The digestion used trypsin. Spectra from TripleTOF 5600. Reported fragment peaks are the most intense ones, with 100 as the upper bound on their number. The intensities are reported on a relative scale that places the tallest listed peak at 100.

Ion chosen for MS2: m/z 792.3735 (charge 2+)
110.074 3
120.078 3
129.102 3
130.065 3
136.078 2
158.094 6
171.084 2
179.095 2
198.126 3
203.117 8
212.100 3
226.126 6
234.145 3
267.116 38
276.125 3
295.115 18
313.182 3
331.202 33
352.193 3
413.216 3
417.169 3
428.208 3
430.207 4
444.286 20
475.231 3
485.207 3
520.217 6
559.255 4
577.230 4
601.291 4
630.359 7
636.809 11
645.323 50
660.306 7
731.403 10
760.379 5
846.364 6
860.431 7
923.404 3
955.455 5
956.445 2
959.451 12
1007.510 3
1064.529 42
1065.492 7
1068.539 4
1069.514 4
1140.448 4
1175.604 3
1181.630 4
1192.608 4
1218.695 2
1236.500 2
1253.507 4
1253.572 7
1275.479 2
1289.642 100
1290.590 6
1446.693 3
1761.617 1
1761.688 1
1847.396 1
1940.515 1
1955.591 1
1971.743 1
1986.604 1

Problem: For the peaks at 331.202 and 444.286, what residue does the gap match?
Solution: The separation is 113.084, consistent with leucine or isoleucine (L/I) at residue mass 113.084.

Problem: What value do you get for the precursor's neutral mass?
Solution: The m/z less the proton mass (1.00728), all multiplied by 2, is 1582.732 Da.

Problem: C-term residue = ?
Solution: Lysine (K)

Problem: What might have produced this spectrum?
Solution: M[Oxidation]FPQGFETADLPSK (prob. 0.99)

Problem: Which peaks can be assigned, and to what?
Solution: {"imm F": 120.078, "y1-18": 129.102, "y2": 234.145, "a2": 267.116, "b2": 295.115, "y3-18": 313.182, "y3": 331.202, "y4": 444.286, "b4": 520.217, "int PQGFE": 559.255, "y12-17^2+": 636.809, "y12^2+": 645.323, "int PQGFET": 660.306, "y7": 731.403, "precursor-64^2+": 760.379, "y8": 860.431, "y9": 1007.510, "y10": 1064.529, "b10": 1140.448, "y11": 1192.608, "b11-17": 1236.500, "b11": 1253.572, "y12": 1289.642}

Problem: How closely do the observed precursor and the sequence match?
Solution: m/z calculated: 792.3741. Resulting error: -0.8 ppm.

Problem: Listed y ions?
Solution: y2, y3, y4, y7, y8, y9, y10, y11 and y12.

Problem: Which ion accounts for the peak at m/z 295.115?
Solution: Peak at m/z 295.115, assigned b2: the first 2 residues (MF), charge 1+.

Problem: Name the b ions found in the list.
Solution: b2, b4, b10 and b11.